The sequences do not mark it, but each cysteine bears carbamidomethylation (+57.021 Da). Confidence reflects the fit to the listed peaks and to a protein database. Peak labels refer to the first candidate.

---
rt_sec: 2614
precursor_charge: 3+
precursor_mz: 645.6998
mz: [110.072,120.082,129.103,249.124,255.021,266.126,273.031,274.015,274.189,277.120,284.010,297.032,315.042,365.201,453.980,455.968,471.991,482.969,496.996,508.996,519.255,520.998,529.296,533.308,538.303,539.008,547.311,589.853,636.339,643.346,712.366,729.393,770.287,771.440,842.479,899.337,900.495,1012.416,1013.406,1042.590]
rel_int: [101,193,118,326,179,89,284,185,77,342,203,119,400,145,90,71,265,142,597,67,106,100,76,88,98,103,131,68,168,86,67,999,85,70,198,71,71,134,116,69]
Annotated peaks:
729.393,y7
842.479,y8
365.201,y7^2+
547.311,b10^2+
129.103,y1-H2O
519.255,y5
110.072,imm(H)
538.303,b10-H2O^2+
266.126,b2
1042.590,y10
712.366,y7-NH3
Peptide matches:
1. HQSPKITTSLLPINNGSK	probable
Modifications: none | Chemical formula: C84H143N25O27 | Error: +9.8 ppm | From protein: Sorting nexin-1 (SNX1, Q13596) | Species: Homo sapiens | Precursor neutral mass: 1934.078 Da

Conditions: The sample was sourced from Homo sapiens. Digestion protease: trypsin. Fragmentation was done with HCD.